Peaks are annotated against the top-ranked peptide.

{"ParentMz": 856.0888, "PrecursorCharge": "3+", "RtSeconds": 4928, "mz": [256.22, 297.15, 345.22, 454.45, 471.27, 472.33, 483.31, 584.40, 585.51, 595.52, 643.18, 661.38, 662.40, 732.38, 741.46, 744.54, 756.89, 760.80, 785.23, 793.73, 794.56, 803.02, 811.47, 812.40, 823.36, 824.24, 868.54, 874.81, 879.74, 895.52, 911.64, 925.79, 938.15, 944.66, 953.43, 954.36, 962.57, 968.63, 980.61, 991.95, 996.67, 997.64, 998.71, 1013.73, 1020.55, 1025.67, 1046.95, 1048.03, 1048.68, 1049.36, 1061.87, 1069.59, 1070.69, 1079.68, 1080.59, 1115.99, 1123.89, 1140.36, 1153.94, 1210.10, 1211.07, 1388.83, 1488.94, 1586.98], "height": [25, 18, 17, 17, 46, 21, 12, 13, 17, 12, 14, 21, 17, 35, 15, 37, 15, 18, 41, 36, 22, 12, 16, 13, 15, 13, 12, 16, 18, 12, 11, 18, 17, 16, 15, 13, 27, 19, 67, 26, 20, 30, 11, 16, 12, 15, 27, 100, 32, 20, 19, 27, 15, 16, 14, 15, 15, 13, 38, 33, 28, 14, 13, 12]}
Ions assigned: 345.22 is y3 +GLR | 661.38 is y6 +NDS | 732.38 is y7 +A | 980.61 is y9 +FT | 1079.68 is y10 +V | 1025.67 is b9 | 1388.83 is b12 +YAE | 744.54 is b13 2+ +V | 1586.98 is b14 +V | 793.73 is b14 2+ | 953.43 is b17 2+ +FTA | 1140.36 is b21 2+ | 962.57 is y9-H2O | 297.15 is b3-H2O | 741.46 is b7-H2O | 785.23 is b14-H2O 2+ | 944.66 is b17-H2O 2+ | 584.40 is a6 | 868.54 is a8 | 1080.59 is y10 isotope
Sequence: [Carbamidomethyl]-SLGISPFHEYAEVVFTANDSGLR (35%); else other (65%)
Observed mass: 2565.245 Da

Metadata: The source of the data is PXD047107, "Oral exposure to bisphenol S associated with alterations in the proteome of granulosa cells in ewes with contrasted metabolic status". Organism: Ovis aries. Sample details: strain: Ile-de-France; material: granulosa cells from preovulatory follicles; fraction: gel band 4. enzyme=trypsin. The peptides were measured on LTQ Orbitrap Velos. Expect fragment mass errors of up to 0.5 m/z.